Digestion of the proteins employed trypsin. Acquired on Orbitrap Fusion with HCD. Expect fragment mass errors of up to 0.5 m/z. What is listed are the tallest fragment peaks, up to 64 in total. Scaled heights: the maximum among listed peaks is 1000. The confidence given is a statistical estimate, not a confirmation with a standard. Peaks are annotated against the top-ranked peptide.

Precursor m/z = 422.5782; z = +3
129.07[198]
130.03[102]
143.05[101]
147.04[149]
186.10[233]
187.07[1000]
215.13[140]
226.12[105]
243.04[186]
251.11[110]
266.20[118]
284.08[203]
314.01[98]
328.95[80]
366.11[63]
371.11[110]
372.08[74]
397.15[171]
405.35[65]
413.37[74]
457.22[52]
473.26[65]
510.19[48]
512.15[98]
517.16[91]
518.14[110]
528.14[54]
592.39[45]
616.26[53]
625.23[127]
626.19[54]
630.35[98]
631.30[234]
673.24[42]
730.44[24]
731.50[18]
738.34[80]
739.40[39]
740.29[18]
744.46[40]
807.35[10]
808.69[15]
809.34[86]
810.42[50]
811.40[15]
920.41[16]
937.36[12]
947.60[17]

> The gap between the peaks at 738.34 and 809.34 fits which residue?
The observed gap, 71.00, agrees with the residue mass of alanine (A), 71.04.

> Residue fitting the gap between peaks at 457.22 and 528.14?
Here the gap is 70.92, a match for alanine (A) with its residue mass of 71.04.

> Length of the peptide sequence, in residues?
11 residues.

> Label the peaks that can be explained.
y1 +K = 147.04, y2 +H = 284.08, y3 +L = 397.15, y4 +D = 512.15, y5 +L = 625.23, y6 +L = 738.34, y7 +A = 809.34, y7++ = 405.35, y8 +Q = 937.36, b2 +TI = 215.13, b3 +N = 328.95, b4 +Q = 457.22, b5 +A = 528.14, y1-H2O = 129.07, y9-H2O++ = 517.16, b5-H2O = 510.19, a2 = 187.07, y5 iso1 = 626.19, y6 iso1 = 739.40, y7 iso1 = 810.42

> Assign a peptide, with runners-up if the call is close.
1. TINQALLDLHK (secure)

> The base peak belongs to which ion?
m/z 187.07: a2, the first 2 residues (TI), charge 1+, minus CO.

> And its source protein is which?
Ferritin (MGC53066, Q7ZWW3), residues 108 to 118.

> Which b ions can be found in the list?
b2, b3, b4 and b5.

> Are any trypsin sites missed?
None present.